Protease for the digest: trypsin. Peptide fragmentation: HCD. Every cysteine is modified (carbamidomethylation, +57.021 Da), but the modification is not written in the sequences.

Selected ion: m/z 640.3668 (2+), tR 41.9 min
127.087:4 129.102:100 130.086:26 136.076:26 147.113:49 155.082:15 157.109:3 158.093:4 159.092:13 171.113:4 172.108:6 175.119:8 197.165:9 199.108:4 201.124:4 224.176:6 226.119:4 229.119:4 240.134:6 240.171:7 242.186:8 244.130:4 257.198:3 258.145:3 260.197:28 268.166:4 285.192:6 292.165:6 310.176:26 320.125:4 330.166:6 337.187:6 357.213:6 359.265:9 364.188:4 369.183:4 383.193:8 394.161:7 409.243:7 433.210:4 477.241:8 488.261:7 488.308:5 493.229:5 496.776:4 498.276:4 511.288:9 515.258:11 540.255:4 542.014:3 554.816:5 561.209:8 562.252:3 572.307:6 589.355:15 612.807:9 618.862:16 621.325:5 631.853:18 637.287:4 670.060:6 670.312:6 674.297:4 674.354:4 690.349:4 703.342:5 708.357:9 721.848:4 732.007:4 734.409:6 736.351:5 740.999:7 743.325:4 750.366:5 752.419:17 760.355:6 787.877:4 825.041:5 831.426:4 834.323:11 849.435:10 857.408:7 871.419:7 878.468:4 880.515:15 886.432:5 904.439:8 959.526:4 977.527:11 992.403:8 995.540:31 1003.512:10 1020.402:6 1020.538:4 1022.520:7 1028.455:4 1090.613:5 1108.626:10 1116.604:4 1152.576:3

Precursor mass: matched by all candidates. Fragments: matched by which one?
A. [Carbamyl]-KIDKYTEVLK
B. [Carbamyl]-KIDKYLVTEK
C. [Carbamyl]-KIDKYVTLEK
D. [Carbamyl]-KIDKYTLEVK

Option A. Matched fragment ions of the b and y series: 14 for A, 10 for B, 10 for C and 11 for D.

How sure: 99%
Peak labels:
| m/z | ion |
|---|---|
| 129.102 | y1-H2O |
| 147.113 | y1 |
| 995.540 | y8 |
| 260.197 | y2 |
| 130.086 | y1-NH3 |
| 136.076 | imm(Y) |
| 631.853 | precursor-NH3++ |
| 752.419 | y6 |
| 589.355 | y5 |
| 880.515 | y7 |
| 977.527 | y8-H2O |
| 1108.626 | y9 |
| 1003.512 | b8-NH3 |
| 359.265 | y3 |
| 511.288 | b4-NH3 |
| 242.186 | y2-H2O |
| 904.439 | b7-NH3 |
| 383.193 | b3-NH3 |
| 394.161 | internal YTE |
| 357.213 | internal IDK |
| 172.108 | b1 |
| 337.187 | b5-H2O++ |
| 734.409 | y6-H2O |
| 330.166 | internal TEV |
| 285.192 | b2 |
| 554.816 | y9++ |
| 488.308 | y4 |
| 1090.613 | y9-H2O |
| 493.229 | internal YTEV |
| 674.354 | b5-NH3 |
| 1116.604 | b9-NH3 |
| 498.276 | y8++ |
| 268.166 | b2-NH3 |
| 1020.538 | b8 |
| 257.198 | a2 |